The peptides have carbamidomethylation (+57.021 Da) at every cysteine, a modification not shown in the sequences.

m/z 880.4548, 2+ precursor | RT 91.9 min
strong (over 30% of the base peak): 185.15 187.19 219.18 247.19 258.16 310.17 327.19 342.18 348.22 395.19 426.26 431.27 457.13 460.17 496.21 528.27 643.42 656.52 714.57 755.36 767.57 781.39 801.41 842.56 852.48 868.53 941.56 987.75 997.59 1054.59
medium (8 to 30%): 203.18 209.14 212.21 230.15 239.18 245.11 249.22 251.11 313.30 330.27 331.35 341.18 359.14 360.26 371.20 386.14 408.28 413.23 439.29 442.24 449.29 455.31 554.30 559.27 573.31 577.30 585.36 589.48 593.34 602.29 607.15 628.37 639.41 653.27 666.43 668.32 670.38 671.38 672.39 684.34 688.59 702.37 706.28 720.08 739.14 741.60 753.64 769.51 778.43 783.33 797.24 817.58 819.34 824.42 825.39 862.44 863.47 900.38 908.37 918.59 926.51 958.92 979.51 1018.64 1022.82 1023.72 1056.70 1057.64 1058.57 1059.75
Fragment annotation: 187.19 [y2]; 258.16 [y3]; 395.19 [y4]; 496.21 [y5]; 643.42 [y6]; 842.56 [y8]; 941.56 [y9]; 1054.59 [y10]; 656.52 [y12^2+]; 247.19 [b2]; 348.22 [b3]; 449.29 [b4]; 577.30 [b5]; 706.28 [b6]; 819.34 [b7]; 918.59 [b8]; 824.42 [y8-H2O]; 825.39 [y8-NH3]; 330.27 [b3-H2O]; 431.27 [b4-H2O]; 559.27 [b5-H2O]; 801.41 [b7-H2O]; 219.18 [a2]
Matches:
  VFTTQELVQAFTHAPA | 99%
Modified residues: none; Elemental formula: C81H122N20O24; Error: +0.5 ppm; Intensity explained: 35%; Bond coverage: 12 of 15; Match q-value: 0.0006; Protein match: Activator of 90 kDa heat shock protein ATPase homolog 1 (Ahsa1, Q8BK64); Neutral mass: 1758.895 Da; Specificity: one end was not made by the enzyme; Order not fixed by the main ion series: V1-F2, Q9-A10, P15-A16

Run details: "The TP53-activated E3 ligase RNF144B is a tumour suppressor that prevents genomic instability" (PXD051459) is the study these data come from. In terms of species, the sample is from Mus musculus. Sample conditions: material: oncogene-expressing (E1A, HRas G12V) mouse embryonic fibroblasts; genotype: control shRNA (Renilla); medium: DMEM with 10% FBS. Enzymatic digestion was performed using trypsin. Instrument = Orbitrap Eclipse; fragmentation = HCD. Low-resolution MS/MS; allow 0.5 m/z on fragment masses.